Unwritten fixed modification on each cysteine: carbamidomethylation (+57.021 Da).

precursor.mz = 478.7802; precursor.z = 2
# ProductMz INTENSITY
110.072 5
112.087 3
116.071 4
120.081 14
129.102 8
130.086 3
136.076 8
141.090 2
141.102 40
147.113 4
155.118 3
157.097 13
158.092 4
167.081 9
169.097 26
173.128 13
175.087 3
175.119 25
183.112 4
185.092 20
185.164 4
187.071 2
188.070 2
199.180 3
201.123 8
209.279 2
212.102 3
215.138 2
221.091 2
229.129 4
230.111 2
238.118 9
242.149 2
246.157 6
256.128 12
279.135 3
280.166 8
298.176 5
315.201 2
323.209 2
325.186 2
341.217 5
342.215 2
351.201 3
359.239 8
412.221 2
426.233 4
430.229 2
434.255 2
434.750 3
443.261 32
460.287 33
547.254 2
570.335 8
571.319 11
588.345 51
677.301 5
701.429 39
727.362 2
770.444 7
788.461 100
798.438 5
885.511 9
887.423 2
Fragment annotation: y1 +R 175.119, y2 +A 246.157, y3 +L 359.239, y4 +T 460.287, y5 +Q 588.345, y6 +L 701.429, y7 +S 788.461, y8 +P 885.511, y8²⁺ 443.261, b2 +AP 169.097, b3 +S 256.128, y1-NH3 158.092, y2-NH3 229.129, y3-NH3 342.215, y5-H2O 570.335, y5-NH3 571.319, y7-H2O 770.444, y8-H2O²⁺ 434.255, y8-NH3²⁺ 434.750, b3-H2O 238.118, b4-H2O 351.201, a2 141.102, internal PS-CO 157.097, internal PS-H2O 167.081, internal SL-CO 173.128, internal SL-H2O 183.112, internal PS 185.092, internal SL 201.123, internal QT-H2O 212.102, internal TL 215.138, internal QT 230.111, internal LQ 242.149, internal PSL-H2O 280.166, internal PSL 298.176, internal PSLQ 426.233, internal SLQT 430.229, imm R-NH3 112.087
Call: APSLQTLAR (confidence 99%)
Formula: C41H73N13O13 | Calculated mass: 955.5451 Da | Error: +0.8 ppm | Matched intensity: 84% | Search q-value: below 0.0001 | Neutral mass: 955.546 Da

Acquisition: The sample was digested using trypsin. Fragmentation was carried out by HCD, with Q Exactive as the instrument.